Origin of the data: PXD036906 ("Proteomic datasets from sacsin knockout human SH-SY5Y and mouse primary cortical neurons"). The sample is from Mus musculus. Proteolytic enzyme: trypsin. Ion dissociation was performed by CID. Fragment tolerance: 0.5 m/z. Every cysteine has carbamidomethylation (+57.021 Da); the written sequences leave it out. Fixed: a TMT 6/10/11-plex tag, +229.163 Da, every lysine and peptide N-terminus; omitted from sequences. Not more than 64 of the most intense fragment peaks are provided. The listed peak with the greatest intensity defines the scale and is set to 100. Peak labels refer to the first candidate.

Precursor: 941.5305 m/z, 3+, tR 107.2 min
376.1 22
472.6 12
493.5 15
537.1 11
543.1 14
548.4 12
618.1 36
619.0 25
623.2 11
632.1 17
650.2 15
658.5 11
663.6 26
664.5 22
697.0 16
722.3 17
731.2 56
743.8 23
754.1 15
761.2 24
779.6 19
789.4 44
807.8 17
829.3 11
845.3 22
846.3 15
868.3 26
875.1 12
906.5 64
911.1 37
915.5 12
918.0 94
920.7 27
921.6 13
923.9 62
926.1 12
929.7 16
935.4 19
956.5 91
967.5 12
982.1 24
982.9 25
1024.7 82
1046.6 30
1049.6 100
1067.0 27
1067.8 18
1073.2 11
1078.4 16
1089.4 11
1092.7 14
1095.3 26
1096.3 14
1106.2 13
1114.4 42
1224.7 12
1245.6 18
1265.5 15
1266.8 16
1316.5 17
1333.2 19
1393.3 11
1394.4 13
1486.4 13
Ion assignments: 376.1 is y1 +K | 618.1 is y3 +NQ | 868.3 is y5 +HL | 1095.3 is y7 +LN | 1265.5 is y9 +GI | 754.1 is y12^2+ +LGA | 789.4 is y13^2+ +A | 875.1 is y15^2+ +GD | 632.1 is b4 | 845.3 is b6 +VN | 1316.5 is b11 | 743.8 is b13^2+ +LG | 807.8 is b15^2+ +AG | 920.7 is b17^2+ +IL | 1078.4 is y7-17 | 731.2 is y4 or b5 | 1046.6 is y18^2+ or b19^2+ | 935.4 is precursor-18^3+ | 846.3 is b6 iso1 | 1096.3 is y7 iso1
Matches:
1) TTTVVNVEGDALGAGILNHLNQK [confident]
Modifications: only the fixed ones
Precursor mass error: -0.2 ppm
Intensity explained: 29%
Bond coverage: 13 of 22
Species: Mus musculus
Neutral mass: 2821.570 Da
Order taken from the database: T1-V4, V5-N6, V7-E8, G9-D10, L12-G13, H19-L20, N21-Q22